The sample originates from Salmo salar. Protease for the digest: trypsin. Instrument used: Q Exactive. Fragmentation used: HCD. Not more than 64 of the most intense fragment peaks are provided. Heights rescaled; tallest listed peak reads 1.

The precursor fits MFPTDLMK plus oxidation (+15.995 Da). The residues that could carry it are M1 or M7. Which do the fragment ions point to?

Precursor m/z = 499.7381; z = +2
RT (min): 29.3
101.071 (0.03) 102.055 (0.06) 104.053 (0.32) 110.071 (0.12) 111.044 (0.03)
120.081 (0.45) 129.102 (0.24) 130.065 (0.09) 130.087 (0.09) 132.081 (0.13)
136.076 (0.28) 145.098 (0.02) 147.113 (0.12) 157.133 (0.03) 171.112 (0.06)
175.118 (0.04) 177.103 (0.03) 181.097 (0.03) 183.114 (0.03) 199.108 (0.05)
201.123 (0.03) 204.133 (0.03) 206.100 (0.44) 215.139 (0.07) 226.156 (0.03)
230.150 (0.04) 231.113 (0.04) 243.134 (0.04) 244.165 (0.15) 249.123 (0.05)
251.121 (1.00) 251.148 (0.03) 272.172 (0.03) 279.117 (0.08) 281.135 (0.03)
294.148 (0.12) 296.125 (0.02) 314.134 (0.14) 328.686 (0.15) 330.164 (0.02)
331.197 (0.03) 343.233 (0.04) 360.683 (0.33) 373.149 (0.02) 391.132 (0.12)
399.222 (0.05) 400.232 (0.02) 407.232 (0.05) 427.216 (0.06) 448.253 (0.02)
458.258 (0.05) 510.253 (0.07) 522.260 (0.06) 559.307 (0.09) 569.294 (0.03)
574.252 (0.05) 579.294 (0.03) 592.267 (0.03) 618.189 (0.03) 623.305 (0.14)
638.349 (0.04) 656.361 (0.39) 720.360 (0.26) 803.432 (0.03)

The fragment evidence, y6++ at 360.683, y5 at 623.305 and y6 at 720.360, agrees with M7 but not with M1. Modification site M7, peptide MFPTDLM[Oxidation]K.

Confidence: secure
Assigned peaks: 104.053 = imm. M, 120.081 = imm. F, 129.102 = y1-H2O, 130.087 = y1-NH3, 147.113 = y1, 171.112 = internal-PT-CO, 181.097 = internal-PT-H2O, 199.108 = internal-PT, 230.150 = y2-CH4SO, 251.121 = a2, 279.117 = b2, 294.148 = y2, 296.125 = internal-PTD-H2O, 314.134 = internal-PTD, 328.686 = y6-CH4SO++, 330.164 = internal-TDL, 343.233 = y3-CH4SO, 360.683 = y6++, 407.232 = y3, 427.216 = internal-PTDL, 458.258 = y4-CH4SO, 522.260 = y4, 559.307 = y5-CH4SO, 574.252 = internal-PTDLM[Oxidation], 623.305 = y5, 656.361 = y6-CH4SO, 720.360 = y6, 803.432 = y7-CH4SO